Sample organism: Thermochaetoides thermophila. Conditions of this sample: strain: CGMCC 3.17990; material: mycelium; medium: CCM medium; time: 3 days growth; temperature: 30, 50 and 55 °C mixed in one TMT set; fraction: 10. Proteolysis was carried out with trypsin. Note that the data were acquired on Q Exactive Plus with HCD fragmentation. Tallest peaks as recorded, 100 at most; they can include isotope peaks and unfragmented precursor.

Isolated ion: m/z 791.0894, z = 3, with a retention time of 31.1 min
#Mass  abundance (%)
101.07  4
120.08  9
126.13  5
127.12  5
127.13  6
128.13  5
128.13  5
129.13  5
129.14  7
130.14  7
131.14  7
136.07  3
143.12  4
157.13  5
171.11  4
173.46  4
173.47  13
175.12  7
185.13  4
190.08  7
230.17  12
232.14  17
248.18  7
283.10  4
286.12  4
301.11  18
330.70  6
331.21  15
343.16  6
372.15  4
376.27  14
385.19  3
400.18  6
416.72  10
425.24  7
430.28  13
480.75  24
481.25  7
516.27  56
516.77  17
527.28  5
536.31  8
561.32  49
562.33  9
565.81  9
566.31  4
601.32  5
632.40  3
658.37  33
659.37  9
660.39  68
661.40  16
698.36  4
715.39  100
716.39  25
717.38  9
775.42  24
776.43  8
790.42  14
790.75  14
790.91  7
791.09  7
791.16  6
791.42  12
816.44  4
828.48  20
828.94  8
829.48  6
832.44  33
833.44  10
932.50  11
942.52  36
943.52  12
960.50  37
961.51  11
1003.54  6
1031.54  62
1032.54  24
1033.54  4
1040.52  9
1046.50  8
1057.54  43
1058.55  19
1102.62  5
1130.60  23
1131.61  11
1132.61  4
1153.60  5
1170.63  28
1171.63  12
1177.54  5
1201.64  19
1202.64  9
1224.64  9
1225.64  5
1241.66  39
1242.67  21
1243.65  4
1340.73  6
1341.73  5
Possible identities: {"[+229.1629]-TVMVN[+0.9840]GQAVALDNLGPMVVGR": "99%"}
Modifications: a TMT 6/10/11-plex tag on the N-terminus and deamidation on N5 | Chemical formula: C99[13C]4H176N27[15N]O31S2 | Precursor error: -5.8 ppm | Cleavages seen: 17 of 20 | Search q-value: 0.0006 | Protein: Uncharacterized protein (CTHT_0007020, G0RYK5) | Position in protein: 150-170 | Order taken from the database: T1-V2, P16-V18
Ions assigned:
101.07,Imm-Q
126.13,reporter
127.12,reporter
127.13,reporter
128.13,reporter
128.13,reporter
129.13,reporter
129.14,reporter
130.14,reporter
131.14,reporter
143.12,AV-CO internal
157.13,AL-CO internal
171.11,AV internal
175.12,y1+
185.13,AL internal
230.17,cleaved tag
232.14,y2+
286.12,GPM internal
301.11,N[+0.9840]GQ internal
331.21,y3+
343.16,LDN internal
372.15,N[+0.9840]GQA internal
385.19,GPMV internal
400.18,VN[+0.9840]GQ internal
430.28,b2+
561.32,b3+
562.33,b3+ isotope
632.40,a4+
658.37,y6+
659.37,y6+ isotope
660.39,b4+
661.40,b4+ isotope
698.36,y7-NH3+
715.39,y7+
716.39,y7+ isotope
775.42,b5+
776.43,b5+ isotope
828.48,y8+
829.48,y8+ isotope
832.44,b6+
833.44,b6+ isotope
942.52,y9+
943.52,y9+ isotope
960.50,b7+
961.51,b7+ isotope
1003.54,a8+
1031.54,b8+
1032.54,b8+ isotope
1033.54,b8+ 2nd isotope
1040.52,y10-NH3+
1057.54,y10+
1058.55,y10+ isotope
1102.62,a9+
1130.60,b9+
1131.61,b9+ isotope
1132.61,b9+ 2nd isotope
1153.60,y11-NH3+
1170.63,y11+
1171.63,y11+ isotope
1201.64,b10+
1202.64,b10+ isotope
1224.64,y12-NH3+
1225.64,y12-NH3+ isotope
1241.66,y12+
1242.67,y12+ isotope
1340.73,y13+
1341.73,y13+ isotope